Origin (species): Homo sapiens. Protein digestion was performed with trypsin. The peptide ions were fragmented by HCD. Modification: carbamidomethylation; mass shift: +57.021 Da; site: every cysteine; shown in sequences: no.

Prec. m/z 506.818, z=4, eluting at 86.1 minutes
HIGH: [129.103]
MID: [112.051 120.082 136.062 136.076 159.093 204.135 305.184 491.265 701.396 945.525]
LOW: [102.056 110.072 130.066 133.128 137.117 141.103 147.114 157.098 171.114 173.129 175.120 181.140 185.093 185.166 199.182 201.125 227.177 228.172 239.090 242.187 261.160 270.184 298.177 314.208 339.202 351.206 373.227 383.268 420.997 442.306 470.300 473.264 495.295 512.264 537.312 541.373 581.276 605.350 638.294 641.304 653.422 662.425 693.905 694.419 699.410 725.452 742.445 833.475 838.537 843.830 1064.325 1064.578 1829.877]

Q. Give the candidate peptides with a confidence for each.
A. VKLLSPSILKPFPLWTGK 99%

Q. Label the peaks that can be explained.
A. 120.082 imm F | 129.103 y1-H2O | 147.114 y1 | 157.098 int(SP-CO) | 159.093 imm W | 173.129 int(LS-CO) | 185.093 int(SP) | 199.182 int(LL-CO) | 201.125 int(LS) | 204.135 y2 | 227.177 int(LL) | 228.172 b2 | 242.187 int(KL) | 298.177 int(LSP) | 305.184 y3 | 314.208 int(LLS) | 351.206 y6 2+ | 373.227 int(KPF) | 442.306 int(KLLS) | 473.264 y8 2+ | 491.265 y4 | 495.295 y13 3+ | 537.312 y9 2+ | 541.373 b5 | 653.422 b12-H2O 2+ | 662.425 b12 2+ | 693.905 y12 2+ | 701.396 y6 | 725.452 b7 | 742.445 y13 2+ | 838.537 b8 | 945.525 y8

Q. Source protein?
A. DNA-directed RNA polymerase I subunit RPA1 (POLR1A, O95602), residues 668 to 685.

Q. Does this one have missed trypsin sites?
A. 1: after K2.

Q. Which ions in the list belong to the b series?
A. b2, b5, b7, b8 and b12.